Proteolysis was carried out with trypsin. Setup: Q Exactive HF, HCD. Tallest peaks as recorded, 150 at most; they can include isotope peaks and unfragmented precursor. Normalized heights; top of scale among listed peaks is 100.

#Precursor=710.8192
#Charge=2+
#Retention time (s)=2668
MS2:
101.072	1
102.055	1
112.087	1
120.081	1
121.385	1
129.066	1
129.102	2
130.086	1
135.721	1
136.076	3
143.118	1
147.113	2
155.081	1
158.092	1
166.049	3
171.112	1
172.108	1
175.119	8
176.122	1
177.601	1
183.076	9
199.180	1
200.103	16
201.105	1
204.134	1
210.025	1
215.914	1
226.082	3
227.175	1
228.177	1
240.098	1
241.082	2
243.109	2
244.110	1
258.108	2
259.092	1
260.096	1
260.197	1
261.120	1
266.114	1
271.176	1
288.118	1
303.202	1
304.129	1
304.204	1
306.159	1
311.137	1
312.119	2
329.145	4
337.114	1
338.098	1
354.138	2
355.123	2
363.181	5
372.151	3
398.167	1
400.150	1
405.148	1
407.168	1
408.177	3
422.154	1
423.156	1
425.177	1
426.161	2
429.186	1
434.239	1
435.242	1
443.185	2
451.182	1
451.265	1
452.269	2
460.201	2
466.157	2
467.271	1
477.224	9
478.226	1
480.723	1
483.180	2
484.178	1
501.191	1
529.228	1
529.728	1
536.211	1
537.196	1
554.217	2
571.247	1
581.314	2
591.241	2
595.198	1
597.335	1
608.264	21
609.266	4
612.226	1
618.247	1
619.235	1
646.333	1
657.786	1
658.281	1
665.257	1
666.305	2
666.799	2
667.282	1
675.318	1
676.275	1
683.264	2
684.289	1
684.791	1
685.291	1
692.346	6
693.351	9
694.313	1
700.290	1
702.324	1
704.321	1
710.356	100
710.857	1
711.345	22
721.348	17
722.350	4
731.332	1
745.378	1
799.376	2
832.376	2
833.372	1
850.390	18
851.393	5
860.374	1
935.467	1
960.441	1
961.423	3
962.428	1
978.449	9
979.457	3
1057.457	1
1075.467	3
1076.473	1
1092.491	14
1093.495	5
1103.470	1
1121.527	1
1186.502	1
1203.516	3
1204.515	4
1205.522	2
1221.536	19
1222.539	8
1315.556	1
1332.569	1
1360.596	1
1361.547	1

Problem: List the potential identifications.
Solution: AQENQEIMNGMR
Posterior probability: 0.99
Other possibilities: n/a

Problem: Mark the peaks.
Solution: 608.264 is y5; 1221.536 is y10; 850.390 is y7; 721.348 is y6; 200.103 is b2; 1092.491 is y9; 978.449 is y8; 183.076 is b2-17; 477.224 is y4; 175.119 is y1; 1222.539 is y10 M+1; 363.181 is y3; 1093.495 is y9 M+1; 851.393 is y7 M+1; 1204.515 is y10-17; 609.266 is y5 M+1; 722.350 is y6 M+1; 329.145 is b3; 961.423 is y8-17; 979.457 is y8 M+1; 1075.467 is y9-17; 372.151 is int QEN; 1203.516 is y10-18; 258.108 is int QE; 554.217 is b5-17; 460.201 is y4-17; 443.185 is b4; 354.138 is int QEN-18; 426.161 is b4-17; 312.119 is b3-17; 832.376 is y7-18; 591.241 is y5-17; 1205.522 is y10-17 M+1; 243.109 is int NQ; 683.264 is b6-17; 571.247 is b5; 101.072 is imm(Q); 158.092 is y1-17; 172.108 is a2; 306.159 is y2; 102.055 is imm(E); 700.290 is b6; 480.723 is y8-18^2; 1076.473 is y9-17 M+1; 833.372 is y7-18 M+1; 478.226 is y4 M+1; 704.321 is y6-17; 962.428 is y8-17 M+1; 425.177 is b4-18; 176.122 is y1 M+1; 201.105 is b2 M+1; 240.098 is int QE-18; 1332.569 is y11-17; 960.441 is y8-18; 501.191 is int ENQE; 112.087 is imm(R-17); 311.137 is b3-18

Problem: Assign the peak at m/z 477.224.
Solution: You are looking at y4 at m/z 477.224, which corresponds to the last 4 residues (NGMR), charge 1+.

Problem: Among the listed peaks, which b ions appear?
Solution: b2, b3, b4, b5 and b6.

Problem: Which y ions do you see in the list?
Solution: y1, y2, y3, y4, y5, y6, y7, y8, y9 and y10.

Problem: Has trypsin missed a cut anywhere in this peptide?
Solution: No missed sites.